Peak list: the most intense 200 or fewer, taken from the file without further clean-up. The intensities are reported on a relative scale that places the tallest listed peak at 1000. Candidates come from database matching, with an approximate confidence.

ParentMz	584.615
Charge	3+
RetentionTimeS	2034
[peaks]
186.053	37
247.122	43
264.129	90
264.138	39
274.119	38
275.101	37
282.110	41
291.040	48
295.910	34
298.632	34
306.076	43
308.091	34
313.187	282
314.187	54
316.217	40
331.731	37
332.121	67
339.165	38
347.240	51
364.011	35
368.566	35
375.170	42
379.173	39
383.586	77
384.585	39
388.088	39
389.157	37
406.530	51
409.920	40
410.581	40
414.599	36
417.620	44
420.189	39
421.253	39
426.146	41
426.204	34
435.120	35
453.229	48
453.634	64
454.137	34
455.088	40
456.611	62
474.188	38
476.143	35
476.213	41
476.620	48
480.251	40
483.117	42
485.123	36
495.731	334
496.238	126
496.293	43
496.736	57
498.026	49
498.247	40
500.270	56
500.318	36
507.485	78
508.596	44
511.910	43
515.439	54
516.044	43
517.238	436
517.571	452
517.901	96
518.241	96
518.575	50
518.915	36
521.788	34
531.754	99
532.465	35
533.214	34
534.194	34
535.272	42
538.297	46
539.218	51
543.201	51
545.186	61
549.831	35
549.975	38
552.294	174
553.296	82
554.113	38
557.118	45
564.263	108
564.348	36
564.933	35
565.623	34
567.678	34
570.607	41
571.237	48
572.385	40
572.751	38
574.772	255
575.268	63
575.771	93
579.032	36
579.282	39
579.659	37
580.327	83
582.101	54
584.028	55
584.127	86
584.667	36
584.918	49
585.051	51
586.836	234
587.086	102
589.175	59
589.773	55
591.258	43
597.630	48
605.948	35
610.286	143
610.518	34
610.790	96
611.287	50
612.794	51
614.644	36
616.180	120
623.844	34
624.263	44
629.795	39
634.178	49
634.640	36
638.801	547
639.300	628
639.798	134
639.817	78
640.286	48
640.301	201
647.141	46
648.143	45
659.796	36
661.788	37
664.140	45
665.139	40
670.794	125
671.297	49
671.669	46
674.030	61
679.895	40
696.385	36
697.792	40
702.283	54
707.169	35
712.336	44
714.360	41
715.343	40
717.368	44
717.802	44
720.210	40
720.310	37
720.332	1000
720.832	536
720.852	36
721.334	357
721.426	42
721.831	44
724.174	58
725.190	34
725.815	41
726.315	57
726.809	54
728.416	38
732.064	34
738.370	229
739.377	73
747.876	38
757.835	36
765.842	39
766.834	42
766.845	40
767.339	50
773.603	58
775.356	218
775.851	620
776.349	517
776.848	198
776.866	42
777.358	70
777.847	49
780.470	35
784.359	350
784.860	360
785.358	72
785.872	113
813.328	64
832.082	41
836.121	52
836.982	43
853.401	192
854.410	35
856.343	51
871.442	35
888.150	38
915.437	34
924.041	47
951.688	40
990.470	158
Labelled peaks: 421.253 is y3+ +FRV; 552.294 is y4+ +M; 738.370 is y5+ +W; 853.401 is y6+ +D; 990.470 is y7+ +H; 495.731 is y7++; 574.772 is y9++ +SA; 610.286 is y10++ +A; 638.801 is y11++ +G; 720.332 is y12++ +Y; 784.359 is y13++ +Q; 313.187 is b3+ +AIQ; 535.272 is y4-NH3+; 629.795 is y11-H2O++; 775.356 is y13-H2O++; 775.851 is y13-NH3++; 420.189 is internal QYGA; 314.187 is b3+ M+1; 553.296 is y4+ M+1; 610.790 is y10++ M+1; 611.287 is y10++ M+2; 639.300 is y11++ M+1; 639.798 is y11++ M+2; 640.301 is y11++ M+3; 720.832 is y12++ M+1; 721.334 is y12++ M+2; 721.831 is y12++ M+3; 739.377 is y5+ M+1; 776.349 is y13-NH3++ M+1; 776.848 is y13-NH3++ M+2; 784.860 is y13++ M+1; 785.358 is y13++ M+2; 854.410 is y6+ M+1
Peptide call: AIQYGASAHDWMFRV [99%]
Modified residues: none
Matched intensity: 47%
Bonds covered: 10 of 14
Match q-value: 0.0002
Taxon: Mus musculus
Neutral mass: 1750.823 Da
Residues the ladder does not order: A1-I2, S7-A8, F13-V15

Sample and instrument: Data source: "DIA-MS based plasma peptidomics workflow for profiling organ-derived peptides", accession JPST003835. organism=Mus musculus. Sample details: material: kidney; extract: endogenous peptide extract. Protease digestion: not performed. Tandem mass spectra were obtained on timsTOF HT.